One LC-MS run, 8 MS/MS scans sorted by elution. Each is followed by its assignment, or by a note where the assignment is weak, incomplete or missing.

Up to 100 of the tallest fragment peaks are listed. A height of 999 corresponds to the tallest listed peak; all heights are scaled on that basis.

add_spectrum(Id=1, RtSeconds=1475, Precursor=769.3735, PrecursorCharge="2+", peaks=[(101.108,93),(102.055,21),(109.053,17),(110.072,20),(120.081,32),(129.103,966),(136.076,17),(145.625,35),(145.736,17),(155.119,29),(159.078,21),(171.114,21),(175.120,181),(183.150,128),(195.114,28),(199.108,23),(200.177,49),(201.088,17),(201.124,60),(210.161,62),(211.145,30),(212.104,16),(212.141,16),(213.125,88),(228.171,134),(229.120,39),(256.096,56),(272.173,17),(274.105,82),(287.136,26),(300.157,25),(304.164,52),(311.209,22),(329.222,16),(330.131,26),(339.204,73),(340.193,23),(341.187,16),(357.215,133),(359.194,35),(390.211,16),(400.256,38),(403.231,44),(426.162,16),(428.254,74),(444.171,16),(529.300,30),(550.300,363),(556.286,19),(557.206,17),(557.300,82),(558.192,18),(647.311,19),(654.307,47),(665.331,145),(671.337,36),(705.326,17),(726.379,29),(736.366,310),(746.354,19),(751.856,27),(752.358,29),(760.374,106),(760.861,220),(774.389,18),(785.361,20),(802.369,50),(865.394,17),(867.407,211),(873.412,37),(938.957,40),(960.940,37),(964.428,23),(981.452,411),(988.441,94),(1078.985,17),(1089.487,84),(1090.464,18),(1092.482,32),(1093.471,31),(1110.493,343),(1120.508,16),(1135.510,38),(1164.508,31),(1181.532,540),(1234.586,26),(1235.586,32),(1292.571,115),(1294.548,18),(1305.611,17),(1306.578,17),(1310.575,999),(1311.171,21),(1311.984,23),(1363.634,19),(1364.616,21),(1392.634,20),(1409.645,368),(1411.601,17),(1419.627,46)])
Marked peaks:
- 175.120: y1
- 304.164: y2
- 403.231: y3
- 550.300: y4
- 665.331: y5
- 736.366: y6
- 867.407: y7
- 981.452: y8
- 1110.493: y9
- 1181.532: y10
- 1310.575: y11
- 1409.645: y12
- 705.326: y12^2
- 228.171: b2
- 357.215: b3
- 428.254: b4
- 557.300: b5
- 671.337: b6
- 873.412: b8
- 988.441: b9
- 1135.510: b10
- 1234.586: b11
- 1363.634: b12
- 287.136: y2-NH3
- 647.311: y5-H2O
- 964.428: y8-NH3
- 1092.482: y9-H2O
- 1093.471: y9-NH3
- 1164.508: y10-NH3
- 1292.571: y11-H2O
- 1392.634: y12-NH3
- 210.161: b2-H2O
- 211.145: b2-NH3
- 339.204: b3-H2O
- 340.193: b3-NH3
- 654.307: b6-NH3
- 785.361: b7-NH3
- 101.108: a1
- 200.177: a2
- 329.222: a3
- 400.256: a4
- 529.300: a5
- 760.374: precursor-H2O^2
- 760.861: precursor-NH3^2
- 201.088: EA internal
- 201.124: VE-CO internal
- 229.120: VE internal
- 300.157: VEA internal
- 330.131: EAE internal
- 444.171: EAEN internal
- 102.055: immonium E
- 120.081: immonium F
- 1235.586: b11 M+1
First choice: KVEAENMADFVER 99%
Chemical formula: C65H104N18O23S
Intensity explained: 72%
Cleavages seen: 12 of 12
Protein: HD family phosphohydrolase (C3Y92_00340, A0A4P6HF39)
Residues: 200-212
Precursor neutral mass: 1536.732 Da

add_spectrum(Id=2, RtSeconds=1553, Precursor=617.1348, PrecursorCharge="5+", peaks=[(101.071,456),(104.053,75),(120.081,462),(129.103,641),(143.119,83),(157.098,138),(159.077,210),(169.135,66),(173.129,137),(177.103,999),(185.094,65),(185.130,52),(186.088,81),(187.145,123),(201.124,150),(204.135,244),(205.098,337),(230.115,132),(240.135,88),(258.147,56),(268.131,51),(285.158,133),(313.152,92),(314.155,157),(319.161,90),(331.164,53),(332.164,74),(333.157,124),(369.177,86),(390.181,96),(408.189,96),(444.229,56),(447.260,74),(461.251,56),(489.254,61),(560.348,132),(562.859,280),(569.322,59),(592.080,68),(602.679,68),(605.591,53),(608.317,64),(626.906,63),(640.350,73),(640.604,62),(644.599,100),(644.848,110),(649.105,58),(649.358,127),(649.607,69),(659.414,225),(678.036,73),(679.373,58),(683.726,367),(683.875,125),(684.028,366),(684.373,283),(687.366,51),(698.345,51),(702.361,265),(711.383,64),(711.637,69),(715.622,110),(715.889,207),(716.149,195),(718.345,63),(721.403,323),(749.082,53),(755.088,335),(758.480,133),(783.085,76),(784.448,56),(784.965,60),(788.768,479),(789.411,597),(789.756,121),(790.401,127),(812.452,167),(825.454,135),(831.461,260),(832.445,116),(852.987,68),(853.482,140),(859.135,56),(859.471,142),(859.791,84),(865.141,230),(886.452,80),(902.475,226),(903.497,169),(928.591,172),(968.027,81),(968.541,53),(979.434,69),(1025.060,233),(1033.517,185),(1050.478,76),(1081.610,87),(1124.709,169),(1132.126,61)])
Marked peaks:
- 204.135: y2
- 319.161: y3
- 447.260: y4
- 560.348: y5
- 659.414: y6
- 758.480: y7
- 928.591: y9
- 1124.709: y11
- 562.859: y11^2
- 626.906: y12^2
- 784.448: y15^2
- 852.987: y16^2
- 602.679: y17^3
- 968.027: y18^2
- 1025.060: y19^2
- 1081.610: y20^2
- 721.403: y20^3
- 1132.126: y21^2
- 755.088: y21^3
- 788.768: y22^3
- 812.452: y23^3
- 831.461: y24^3
- 865.141: y25^3
- 205.098: b2
- 333.157: b3
- 390.181: b4
- 489.254: b5
- 718.345: b8
- 129.103: y1-H2O
- 177.103: a2
- 461.251: a5
- 157.098: GV internal
- 159.077: TG internal
- 173.129: VT-CO internal
- 186.088: QG internal
- 201.124: VT internal
- 230.115: TGA internal
- 240.135: EK-H2O internal
- 258.147: EK internal
- 285.158: QGV internal
- 331.164: TGAT internal
- 101.071: immonium Q
- 120.081: immonium F
- 853.482: y16^2 M+1
First choice: GFQGVTGATTINETHDAEKPVGLVVIKDGK 99%
Chemical formula: C135H221N37O45
Intensity explained: 57%
Cleavages seen: 23 of 29
Protein: Branched-chain amino acid ABC transporter substrate-binding protein (C3Y92_17500, A0A4P6HNV8)
Residues: 337-366
Precursor neutral mass: 3080.638 Da

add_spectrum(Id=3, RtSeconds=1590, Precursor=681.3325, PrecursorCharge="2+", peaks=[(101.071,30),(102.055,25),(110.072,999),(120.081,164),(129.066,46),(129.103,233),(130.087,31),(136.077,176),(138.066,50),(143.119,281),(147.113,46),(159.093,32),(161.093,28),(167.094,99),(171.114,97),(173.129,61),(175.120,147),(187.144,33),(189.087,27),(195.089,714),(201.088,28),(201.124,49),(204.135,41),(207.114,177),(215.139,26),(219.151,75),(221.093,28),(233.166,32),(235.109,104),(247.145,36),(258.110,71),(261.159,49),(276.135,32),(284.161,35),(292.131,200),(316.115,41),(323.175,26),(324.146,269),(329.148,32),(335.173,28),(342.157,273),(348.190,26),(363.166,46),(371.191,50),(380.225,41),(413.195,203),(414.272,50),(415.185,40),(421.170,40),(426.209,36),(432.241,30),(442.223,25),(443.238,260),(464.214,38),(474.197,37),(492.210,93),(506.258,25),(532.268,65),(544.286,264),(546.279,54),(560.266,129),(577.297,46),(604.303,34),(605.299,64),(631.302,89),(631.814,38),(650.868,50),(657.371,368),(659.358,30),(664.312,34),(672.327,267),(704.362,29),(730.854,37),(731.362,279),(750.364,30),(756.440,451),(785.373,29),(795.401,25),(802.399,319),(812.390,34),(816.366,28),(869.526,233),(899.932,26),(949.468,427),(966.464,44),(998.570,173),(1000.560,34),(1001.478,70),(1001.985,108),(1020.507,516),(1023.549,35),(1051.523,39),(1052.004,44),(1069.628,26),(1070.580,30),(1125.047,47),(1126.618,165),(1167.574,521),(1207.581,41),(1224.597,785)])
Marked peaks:
- 175.120: y1
- 432.241: y3
- 546.279: y4
- 731.362: y6
- 802.399: y7
- 949.468: y8
- 1020.507: y9
- 1167.574: y10
- 1224.597: y11
- 195.089: b2
- 342.157: b3
- 413.195: b4
- 560.266: b5
- 631.302: b6
- 785.373: y7-NH3
- 324.146: b3-H2O
- 167.094: a2
- 532.268: a5
- 672.327: precursor-H2O^2
- 129.066: AG internal
- 276.135: GFA internal
- 101.071: immonium Q
- 110.072: immonium H
- 120.081: immonium F
- 159.093: immonium W
First choice: HGFAFAGQNAWR 99%
Chemical formula: C63H84N20O15
Intensity explained: 54%
Cleavages seen: 9 of 11
Protein: Nitronate monooxygenase (C3Y92_12785, A0A4P6HN50)
Residues: 325-336
Precursor neutral mass: 1360.650 Da
Likely co-fragmented peptide: AYGAEIVLTPGNR (2+, m/z 680.87): b2 235.109, b3 292.131, b4 363.166, y4 443.238, b5 492.210, y5 544.286, b6 605.299, y6 657.371, b7 704.362, y7 756.440, y8 869.526, y9 998.570

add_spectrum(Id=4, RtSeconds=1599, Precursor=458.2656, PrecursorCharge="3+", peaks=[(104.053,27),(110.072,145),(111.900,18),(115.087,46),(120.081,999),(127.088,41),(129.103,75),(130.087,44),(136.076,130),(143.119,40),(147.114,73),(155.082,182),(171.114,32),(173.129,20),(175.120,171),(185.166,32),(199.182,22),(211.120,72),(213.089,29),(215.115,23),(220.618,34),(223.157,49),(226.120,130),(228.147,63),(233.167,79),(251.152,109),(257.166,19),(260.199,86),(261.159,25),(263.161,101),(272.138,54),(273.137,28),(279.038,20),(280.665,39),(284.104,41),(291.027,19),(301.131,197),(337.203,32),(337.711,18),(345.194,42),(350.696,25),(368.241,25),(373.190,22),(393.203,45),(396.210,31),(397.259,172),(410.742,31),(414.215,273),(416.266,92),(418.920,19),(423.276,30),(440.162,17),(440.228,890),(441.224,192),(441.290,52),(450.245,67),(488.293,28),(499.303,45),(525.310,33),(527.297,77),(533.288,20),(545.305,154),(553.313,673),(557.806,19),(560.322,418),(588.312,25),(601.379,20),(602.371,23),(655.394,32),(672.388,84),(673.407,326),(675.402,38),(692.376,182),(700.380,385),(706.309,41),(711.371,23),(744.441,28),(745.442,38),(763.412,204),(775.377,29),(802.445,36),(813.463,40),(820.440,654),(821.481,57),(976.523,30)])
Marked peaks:
- 147.114: y1
- 260.199: y2
- 397.259: y3
- 560.322: y4
- 280.665: y4^2
- 673.407: y5
- 337.203: y5^2
- 410.742: y6^2
- 228.147: b2
- 440.228: b4
- 220.618: b4^2
- 553.313: b5
- 700.380: b6
- 350.696: b6^2
- 813.463: b7
- 976.523: b8
- 129.103: y1-H2O
- 130.087: y1-NH3
- 211.120: b2-NH3
- 672.388: a6
- 213.089: PD internal
- 223.157: HL-CO internal
- 233.167: IF-CO internal
- 251.152: HL internal
- 261.159: IF internal
- 273.137: YH-CO internal
- 301.131: YH internal
- 414.215: IYH internal
- 527.297: IYHL internal
- 110.072: immonium H
- 120.081: immonium F
- 136.076: immonium Y
First choice: ARPDIFIYHLK 99%
Chemical formula: C66H101N17O15
Intensity explained: 63%
Cleavages seen: 8 of 10
Protein: 3',5'-cyclic-nucleotide phosphodiesterase (C3Y92_06905, A0A4P6HZW7)
Residues: 219-229
Precursor neutral mass: 1371.775 Da

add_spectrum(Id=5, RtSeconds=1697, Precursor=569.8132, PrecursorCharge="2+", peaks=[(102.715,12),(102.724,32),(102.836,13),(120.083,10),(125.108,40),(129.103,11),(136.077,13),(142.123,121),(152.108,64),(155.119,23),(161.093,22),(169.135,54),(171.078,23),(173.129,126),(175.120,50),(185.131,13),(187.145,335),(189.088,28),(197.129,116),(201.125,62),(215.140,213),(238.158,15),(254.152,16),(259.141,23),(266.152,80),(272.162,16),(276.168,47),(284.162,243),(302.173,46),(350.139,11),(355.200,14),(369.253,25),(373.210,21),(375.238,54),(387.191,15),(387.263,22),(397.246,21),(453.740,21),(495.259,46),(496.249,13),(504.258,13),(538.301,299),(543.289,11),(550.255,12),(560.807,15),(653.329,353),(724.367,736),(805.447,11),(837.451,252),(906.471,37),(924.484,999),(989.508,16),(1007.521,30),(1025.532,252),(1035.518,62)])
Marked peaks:
- 175.120: y1
- 276.168: y2
- 375.238: y3
- 538.301: y4
- 653.329: y5
- 724.367: y6
- 837.451: y7
- 924.484: y8
- 1025.532: y9
- 215.140: b2
- 302.173: b3
- 259.141: y2-NH3
- 906.471: y8-H2O
- 453.740: y8-H2O^2
- 1007.521: y9-H2O
- 197.129: b2-H2O
- 284.162: b3-H2O
- 397.246: b4-H2O
- 187.145: a2
- 560.807: precursor-H2O^2
- 161.093: TS-CO internal
- 171.078: TS-H2O internal
- 173.129: SL-CO internal
- 185.131: LA internal
- 189.088: TS internal
- 201.125: SL internal
- 254.152: SLA-H2O internal
- 272.162: SLA internal
- 350.139: ADY internal
- 373.210: TSLA internal
- 387.191: SLAD internal
- 136.077: immonium Y
First choice: LTSLADYVTR 99%
Chemical formula: C50H83N13O17
Intensity explained: 86%
Cleavages seen: 9 of 9
Protein: Chaperone protein HtpG (htpG, A0A4P6HHB8)
Residues: 412-421
Precursor neutral mass: 1137.612 Da

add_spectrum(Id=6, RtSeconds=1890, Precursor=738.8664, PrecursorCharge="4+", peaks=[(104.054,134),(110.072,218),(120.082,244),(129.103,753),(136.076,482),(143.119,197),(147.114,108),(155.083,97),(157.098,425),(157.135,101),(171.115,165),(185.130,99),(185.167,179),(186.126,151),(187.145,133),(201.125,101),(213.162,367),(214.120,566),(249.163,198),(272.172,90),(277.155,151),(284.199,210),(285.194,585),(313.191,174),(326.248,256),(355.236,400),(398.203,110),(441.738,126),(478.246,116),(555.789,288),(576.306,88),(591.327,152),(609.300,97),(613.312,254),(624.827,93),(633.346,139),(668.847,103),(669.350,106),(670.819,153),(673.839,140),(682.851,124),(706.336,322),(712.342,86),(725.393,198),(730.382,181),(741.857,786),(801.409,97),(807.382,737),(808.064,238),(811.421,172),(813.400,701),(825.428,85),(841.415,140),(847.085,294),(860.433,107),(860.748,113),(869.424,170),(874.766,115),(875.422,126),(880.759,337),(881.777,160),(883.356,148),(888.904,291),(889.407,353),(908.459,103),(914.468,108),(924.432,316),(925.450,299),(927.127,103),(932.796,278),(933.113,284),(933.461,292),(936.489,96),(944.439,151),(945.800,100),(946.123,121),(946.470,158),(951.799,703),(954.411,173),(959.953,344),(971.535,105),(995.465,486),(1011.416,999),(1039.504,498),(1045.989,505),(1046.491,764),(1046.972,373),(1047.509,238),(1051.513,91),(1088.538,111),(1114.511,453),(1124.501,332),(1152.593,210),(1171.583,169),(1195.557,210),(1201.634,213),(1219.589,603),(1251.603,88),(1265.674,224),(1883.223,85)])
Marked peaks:
- 272.172: y2
- 591.327: y4
- 825.428: y6
- 441.738: y7^2
- 555.789: y9^2
- 613.312: y10^2
- 670.819: y11^2
- 706.336: y12^2
- 741.857: y13^2
- 807.382: y14^2
- 888.904: y15^2
- 924.432: y16^2
- 959.953: y17^2
- 995.465: y18^2
- 1045.989: y19^2
- 1114.511: y20^2
- 1219.589: y22^2
- 813.400: y22^3
- 847.085: y23^3
- 880.759: y24^3
- 932.796: y26^3
- 951.799: y27^3
- 157.098: b2
- 214.120: b3
- 313.191: b4
- 129.103: a2
- 186.126: a3
- 285.194: a4
- 201.125: VT internal
- 104.054: immonium M
- 110.072: immonium H
- 136.076: immonium Y
- 889.407: y15^2 M+1
- 1046.491: y19^2 M+1
First choice: VGGVTTPIHTAAAYMAADDVEGAYRYPR 99%
Chemical formula: C130H198N36O41S
Intensity explained: 52%
Cleavages seen: 22 of 27
Protein: Cystathionine beta-lyase (C3Y92_16230, A0A4P6HPS0)
Residues: 23-50
Precursor neutral mass: 2951.436 Da

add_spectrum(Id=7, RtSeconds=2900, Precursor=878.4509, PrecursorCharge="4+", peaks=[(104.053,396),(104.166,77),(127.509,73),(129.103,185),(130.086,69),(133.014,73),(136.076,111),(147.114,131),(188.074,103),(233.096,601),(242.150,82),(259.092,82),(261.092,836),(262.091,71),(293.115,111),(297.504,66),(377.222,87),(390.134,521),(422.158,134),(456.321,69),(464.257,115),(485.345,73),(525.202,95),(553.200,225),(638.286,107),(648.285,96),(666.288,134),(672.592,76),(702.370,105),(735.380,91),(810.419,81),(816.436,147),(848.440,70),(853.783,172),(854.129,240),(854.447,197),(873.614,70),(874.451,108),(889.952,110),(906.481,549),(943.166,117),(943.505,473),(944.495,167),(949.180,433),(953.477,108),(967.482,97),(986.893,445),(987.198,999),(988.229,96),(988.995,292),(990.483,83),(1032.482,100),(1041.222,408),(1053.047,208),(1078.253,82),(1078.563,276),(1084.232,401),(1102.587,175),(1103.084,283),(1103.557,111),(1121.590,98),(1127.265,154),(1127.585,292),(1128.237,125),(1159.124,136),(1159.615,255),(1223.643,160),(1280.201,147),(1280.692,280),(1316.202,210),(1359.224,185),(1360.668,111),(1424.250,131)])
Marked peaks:
- 147.114: y1
- 377.222: y3
- 464.257: y4
- 953.477: y17^2
- 988.995: y18^2
- 1102.587: y20^2
- 735.380: y20^3
- 1159.124: y21^2
- 1223.643: y22^2
- 1280.201: y23^2
- 853.783: y23^3
- 1359.224: y25^2
- 906.481: y25^3
- 949.180: y26^3
- 1041.222: y28^3
- 1084.232: y29^3
- 1127.265: y30^3
- 261.092: b2
- 390.134: b3
- 553.200: b4
- 666.288: b5
- 1053.047: b19^2
- 702.370: b19^3
- 129.103: y1-H2O
- 130.086: y1-NH3
- 648.285: b5-H2O
- 233.096: a2
- 525.202: a4
- 638.286: a5
- 242.150: LQ internal
- 259.092: EE internal
- 293.115: EY internal
- 422.158: EEY internal
- 104.053: immonium M
- 136.076: immonium Y
- 1103.084: y20^2 M+1
- 1280.692: y23^2 M+1
First choice: MEEYLQSALEIVKAQAGSRPMTEEEILSMVK 99%
Chemical formula: C151H252N38O51S3
Intensity explained: 58%
Cleavages seen: 16 of 30
Protein: Transcriptional regulator (C3Y92_04725, A0A4P6HHI4)
Residues: 1-31
Precursor neutral mass: 3509.774 Da

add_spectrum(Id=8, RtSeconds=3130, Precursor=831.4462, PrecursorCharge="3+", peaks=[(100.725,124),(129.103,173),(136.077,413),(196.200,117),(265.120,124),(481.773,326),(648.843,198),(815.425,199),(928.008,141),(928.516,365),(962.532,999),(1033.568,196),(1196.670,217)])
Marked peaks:
- 962.532: y8
- 481.773: y8^2
- 1033.568: y9
- 815.425: b7
- 928.516: b8
- 648.843: b12^2
- 136.077: immonium Y
First choice: AAFFHLQLPAEAYAPFETLLSR 60% / other 40%
Precursor neutral mass: 2491.317 Da

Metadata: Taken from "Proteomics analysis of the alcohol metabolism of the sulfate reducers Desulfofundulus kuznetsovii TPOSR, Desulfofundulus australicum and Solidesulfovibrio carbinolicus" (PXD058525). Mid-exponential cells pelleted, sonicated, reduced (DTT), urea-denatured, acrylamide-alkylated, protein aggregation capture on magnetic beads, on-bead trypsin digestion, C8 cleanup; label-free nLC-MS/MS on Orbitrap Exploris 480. The sample was digested using trypsin. Spectra from Orbitrap Exploris 480, fragmentation method HCD.